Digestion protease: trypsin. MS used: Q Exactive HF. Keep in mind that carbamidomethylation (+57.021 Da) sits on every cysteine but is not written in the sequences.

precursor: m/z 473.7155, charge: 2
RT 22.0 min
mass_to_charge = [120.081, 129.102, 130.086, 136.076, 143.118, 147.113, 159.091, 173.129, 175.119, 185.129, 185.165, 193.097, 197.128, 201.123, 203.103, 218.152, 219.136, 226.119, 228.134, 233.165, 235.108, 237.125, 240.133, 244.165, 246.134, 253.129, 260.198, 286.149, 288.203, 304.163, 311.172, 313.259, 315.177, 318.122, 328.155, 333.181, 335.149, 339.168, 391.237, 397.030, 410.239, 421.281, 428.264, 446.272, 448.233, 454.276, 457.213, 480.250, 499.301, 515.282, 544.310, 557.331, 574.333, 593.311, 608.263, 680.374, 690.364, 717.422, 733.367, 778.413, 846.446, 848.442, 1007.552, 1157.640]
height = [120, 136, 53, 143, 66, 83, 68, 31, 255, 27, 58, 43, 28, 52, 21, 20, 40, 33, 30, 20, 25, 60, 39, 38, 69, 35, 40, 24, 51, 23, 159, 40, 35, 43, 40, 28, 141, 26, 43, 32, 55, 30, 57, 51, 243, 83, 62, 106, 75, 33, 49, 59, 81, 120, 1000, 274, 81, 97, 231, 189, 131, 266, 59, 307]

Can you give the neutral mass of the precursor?
Computed: 945.416 Da. Method: (m/z − 1.00728) × 2.

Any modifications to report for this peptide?
Yes, specifically cyclisation to pyroglutamate on the N-terminus.

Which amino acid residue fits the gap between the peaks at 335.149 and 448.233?
The observed gap, 113.084, agrees with the residue mass of leucine or isoleucine (L/I), 113.084.

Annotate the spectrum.
- y1, 175.119
- int(GGI), 228.134
- a4, 311.172
- y2-17, 318.122
- y2, 335.149
- b4, 339.168
- y3, 448.233
- y4, 608.263

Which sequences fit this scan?
[-17.0265]-QGGICICR
Reliability: very strong

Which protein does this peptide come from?
Tr-type G domain-containing protein (CHLRE_06g284750v5, A0A2K3DPW5), residues 525 to 532.

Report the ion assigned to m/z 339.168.
m/z 339.168 is labelled b4, which refers to the first 4 residues (QGGI), charge 1+.